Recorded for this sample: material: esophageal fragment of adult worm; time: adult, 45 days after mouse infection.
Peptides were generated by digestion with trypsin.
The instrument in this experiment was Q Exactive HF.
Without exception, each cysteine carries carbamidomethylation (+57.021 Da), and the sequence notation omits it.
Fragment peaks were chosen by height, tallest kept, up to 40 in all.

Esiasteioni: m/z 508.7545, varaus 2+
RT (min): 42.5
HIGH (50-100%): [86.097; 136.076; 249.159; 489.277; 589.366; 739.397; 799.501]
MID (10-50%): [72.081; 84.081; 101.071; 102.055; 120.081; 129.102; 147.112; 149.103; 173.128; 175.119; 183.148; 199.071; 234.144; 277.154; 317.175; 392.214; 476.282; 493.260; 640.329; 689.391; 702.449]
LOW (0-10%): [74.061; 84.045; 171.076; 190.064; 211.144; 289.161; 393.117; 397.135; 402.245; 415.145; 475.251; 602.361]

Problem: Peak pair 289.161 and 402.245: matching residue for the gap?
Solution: For a gap of 113.084, the match is leucine or isoleucine (L/I), with residue mass 113.084.

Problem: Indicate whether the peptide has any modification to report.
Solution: Yes, the peptide is modified: cyclisation to pyroglutamate on the N-terminus.

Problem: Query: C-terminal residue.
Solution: Arginine [R].

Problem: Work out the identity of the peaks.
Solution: 84.045 = a1 | 86.097 = immonium L/I | 101.071 = immonium Q | 102.055 = immonium E | 171.076 = a2 | 175.119 = y1 | 199.071 = b2 | 289.161 = y2 | 397.135 = b4-18 | 402.245 = y3 | 415.145 = b4 | 489.277 = y4 | 602.361 = y5 | 689.391 = y6

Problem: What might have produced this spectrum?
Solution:
  [-17.0265]-QSESLSINR | 0.99
Apparently also in the isolation window: LYVFTGTSK, charge 2, m/z 508.28; its peaks: 147.112 = y1 | 234.144 = y2 | 277.154 = b2 | 392.214 = y4 | 493.260 = y5 | 640.329 = y6 | 739.397 = y7